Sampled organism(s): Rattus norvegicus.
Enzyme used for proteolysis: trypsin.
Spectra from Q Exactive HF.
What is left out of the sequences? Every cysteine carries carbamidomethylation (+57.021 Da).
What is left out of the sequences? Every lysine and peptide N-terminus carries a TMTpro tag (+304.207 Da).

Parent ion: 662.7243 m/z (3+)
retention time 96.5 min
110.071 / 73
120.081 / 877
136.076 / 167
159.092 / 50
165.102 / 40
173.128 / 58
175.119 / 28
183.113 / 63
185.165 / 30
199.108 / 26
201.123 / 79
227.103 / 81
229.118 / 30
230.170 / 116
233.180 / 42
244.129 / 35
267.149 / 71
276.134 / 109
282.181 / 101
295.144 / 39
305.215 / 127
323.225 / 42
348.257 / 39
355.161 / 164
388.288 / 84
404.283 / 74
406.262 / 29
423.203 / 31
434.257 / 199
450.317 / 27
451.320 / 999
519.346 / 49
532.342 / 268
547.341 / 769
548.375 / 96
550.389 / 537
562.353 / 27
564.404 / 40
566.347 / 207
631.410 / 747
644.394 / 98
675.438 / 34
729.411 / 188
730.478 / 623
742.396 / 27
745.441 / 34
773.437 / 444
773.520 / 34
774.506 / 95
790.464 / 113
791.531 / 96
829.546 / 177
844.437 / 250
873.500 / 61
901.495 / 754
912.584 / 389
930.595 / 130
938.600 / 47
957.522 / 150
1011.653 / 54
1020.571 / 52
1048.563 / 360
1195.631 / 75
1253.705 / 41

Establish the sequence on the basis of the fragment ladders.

Charge 3+ and m/z 662.7243 put the neutral mass of the precursor at 1985.151 Da.

Take water plus a proton (19.018) as the start and read the y series from the C-terminus:
y1 451.320: +432.302 = K(+304.21)
y2 550.389: +99.069 = V
y4 791.531: +241.142 = a gap that fits L/I + Q (order open)
y5 938.600: +147.069 = F
Beyond the last y ion, up to the whole peptide (MH+): 1047.56 = a stretch of undetermined residues

b ladder, read from the N-terminal end, beginning with a proton (1.007):
b1 434.257: +433.250 = E with the terminal +304.21
b2 547.341: +113.084 = L/I
b3 644.394: +97.053 = P
b4 773.437: +129.043 = E
b5 901.495: +128.058 = Q
b6 1048.563: +147.068 = F
b7 1195.631: +147.068 = F

Together the steps give ELPEQFF[241.142 Da]VK, with each open stretch written as its mass. Mass does not tell L from I, so L stands for either.

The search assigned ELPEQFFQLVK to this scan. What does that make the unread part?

Gap 241.142 -> QL (241.143)
Whole peptide: calculated 1985.148 Da, measured 1985.151.

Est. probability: 99%
Matched peaks: 120.081 -> imm. F; 199.108 -> PE-CO internal; 227.103 -> PE internal; 267.149 -> FF-CO internal; 276.134 -> QF internal; 295.144 -> FF internal; 305.215 -> whole tag; 355.161 -> PEQ internal; 406.262 -> a1; 423.203 -> QFF internal; 434.257 -> b1; 451.320 -> y1; 519.346 -> a2; 547.341 -> b2; 550.389 -> y2; 644.394 -> b3; 745.441 -> a4; 773.437 -> b4; 773.520 -> y4-H2O; 774.506 -> y4-NH3; 791.531 -> y4; 873.500 -> a5; 901.495 -> b5; 938.600 -> y5; 1020.571 -> a6; 1048.563 -> b6; 1195.631 -> b7